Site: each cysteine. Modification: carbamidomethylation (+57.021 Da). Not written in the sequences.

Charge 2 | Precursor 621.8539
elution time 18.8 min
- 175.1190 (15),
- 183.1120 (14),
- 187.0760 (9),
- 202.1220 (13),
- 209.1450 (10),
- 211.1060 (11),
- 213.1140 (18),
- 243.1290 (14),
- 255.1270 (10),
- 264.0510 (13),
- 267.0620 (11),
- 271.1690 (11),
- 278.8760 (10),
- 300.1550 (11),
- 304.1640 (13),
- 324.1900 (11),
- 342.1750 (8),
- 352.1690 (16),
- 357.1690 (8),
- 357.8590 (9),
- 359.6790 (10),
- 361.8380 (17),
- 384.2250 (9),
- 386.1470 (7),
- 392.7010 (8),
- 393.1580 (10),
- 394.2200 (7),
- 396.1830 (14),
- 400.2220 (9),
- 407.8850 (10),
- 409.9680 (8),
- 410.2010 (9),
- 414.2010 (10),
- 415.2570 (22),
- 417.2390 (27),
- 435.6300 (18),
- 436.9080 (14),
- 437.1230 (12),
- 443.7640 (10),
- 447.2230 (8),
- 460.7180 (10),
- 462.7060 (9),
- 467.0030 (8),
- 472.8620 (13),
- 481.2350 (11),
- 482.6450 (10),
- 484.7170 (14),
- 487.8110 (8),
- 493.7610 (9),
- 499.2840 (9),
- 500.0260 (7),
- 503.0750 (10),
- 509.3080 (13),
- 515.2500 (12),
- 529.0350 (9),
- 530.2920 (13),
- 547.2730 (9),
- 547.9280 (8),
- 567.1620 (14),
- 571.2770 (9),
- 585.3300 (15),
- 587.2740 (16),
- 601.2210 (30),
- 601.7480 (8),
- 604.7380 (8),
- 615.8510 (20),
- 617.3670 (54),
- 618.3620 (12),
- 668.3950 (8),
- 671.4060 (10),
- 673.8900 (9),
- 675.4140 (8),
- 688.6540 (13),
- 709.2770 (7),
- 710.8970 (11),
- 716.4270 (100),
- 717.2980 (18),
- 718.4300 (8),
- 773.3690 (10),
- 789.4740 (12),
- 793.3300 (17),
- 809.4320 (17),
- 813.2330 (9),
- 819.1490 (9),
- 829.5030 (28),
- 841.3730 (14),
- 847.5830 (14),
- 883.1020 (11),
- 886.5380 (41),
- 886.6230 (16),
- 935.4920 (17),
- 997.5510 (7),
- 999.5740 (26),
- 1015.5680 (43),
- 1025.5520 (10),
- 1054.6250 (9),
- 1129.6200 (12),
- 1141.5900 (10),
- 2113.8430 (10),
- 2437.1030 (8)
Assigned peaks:
* 175.1190 = y1 +R
* 304.1640 = y2 +E
* 417.2390 = y3 +L
* 617.3670 = y5 +SL
* 716.4270 = y6 +V
* 829.5030 = y7 +L
* 415.2570 = y7++
* 886.5380 = y8 +G
* 443.7640 = y8++
* 1015.5680 = y9 +E
* 1129.6200 = y10 +N
* 414.2010 = b4
* 400.2220 = y3-NH3
* 997.5510 = y9-H2O
* 499.2840 = y9-H2O++
* 211.1060 = b2-NH3
* 396.1830 = b4-H2O
* 809.4320 = b8-NH3
* 300.1550 = EGL internal
Rank 1: INEGLVSLLER
Reliability: 99%
Mods: none
Formula: C54H95N15O18
Calculated mass: 1241.6980 Da
Explained intensity: 33%
Bonds covered: 9 of 10
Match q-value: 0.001
Protein: Dihydroorotate dehydrogenase (quinone) (pyrD, Q9HMK2)
Position in protein: 325-335
Order not fixed by the main ion series: S7-L8

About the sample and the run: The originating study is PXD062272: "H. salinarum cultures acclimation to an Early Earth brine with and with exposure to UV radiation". Species sampled: Halobacterium salinarum NRC-1. The proteins were cleaved with trypsin. Mass spectrometer used: maXis.